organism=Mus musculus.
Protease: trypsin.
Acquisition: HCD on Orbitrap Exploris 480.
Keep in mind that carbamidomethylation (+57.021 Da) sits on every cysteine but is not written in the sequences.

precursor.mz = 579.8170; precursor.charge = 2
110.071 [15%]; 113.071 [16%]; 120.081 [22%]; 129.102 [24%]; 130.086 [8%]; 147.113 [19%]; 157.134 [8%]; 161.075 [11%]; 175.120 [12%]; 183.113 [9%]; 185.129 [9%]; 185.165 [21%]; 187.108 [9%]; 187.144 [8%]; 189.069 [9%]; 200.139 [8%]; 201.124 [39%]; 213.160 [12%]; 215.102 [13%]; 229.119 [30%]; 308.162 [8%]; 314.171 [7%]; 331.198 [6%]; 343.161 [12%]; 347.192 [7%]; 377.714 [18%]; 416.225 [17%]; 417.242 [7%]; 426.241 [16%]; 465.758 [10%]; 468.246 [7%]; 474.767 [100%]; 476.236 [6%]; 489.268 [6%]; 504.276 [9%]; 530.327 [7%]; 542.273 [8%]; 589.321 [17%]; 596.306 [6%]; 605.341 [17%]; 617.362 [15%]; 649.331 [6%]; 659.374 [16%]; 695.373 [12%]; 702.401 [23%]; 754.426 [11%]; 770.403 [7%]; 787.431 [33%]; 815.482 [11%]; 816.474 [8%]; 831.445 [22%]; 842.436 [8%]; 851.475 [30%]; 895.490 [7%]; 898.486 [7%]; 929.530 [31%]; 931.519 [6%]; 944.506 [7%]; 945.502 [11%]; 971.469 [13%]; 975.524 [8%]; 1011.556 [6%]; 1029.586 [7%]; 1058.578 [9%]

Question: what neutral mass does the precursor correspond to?
By the relation M = (m/z − 1.00728) × 2, M is 1157.619 Da.

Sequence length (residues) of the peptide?
Length: 10 residues.

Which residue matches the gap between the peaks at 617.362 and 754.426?
A difference of 137.064 is observed; it matches histidine (H), residue mass 137.059.

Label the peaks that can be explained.
imm(H) at 110.071 | y(1) at 175.120 | a(2) at 183.113 | b(3) at 308.162 | y(6)^2 at 377.714 | y(7)^2 at 426.241 | y(8)-H2O^2 at 465.758 | y(8)^2 at 474.767 | y(4) at 504.276 | b(5) at 542.273 | y(5) at 617.362 | y(6) at 754.426 | y(7) at 851.475 | y(9)-H2O at 1029.586

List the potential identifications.
[-17.0265]-QVPPHIELSR - 99%
Probable second peptide in the scan: VENLLLEAEK/2 at m/z 579.33, with y(1) at 147.113 | b(2) at 229.119 | b(3) at 343.161 | y(3) at 347.192 | y(4) at 476.236 | y(5) at 589.321 | y(6) at 702.401 | y(8) at 929.530 | y(9) at 1058.578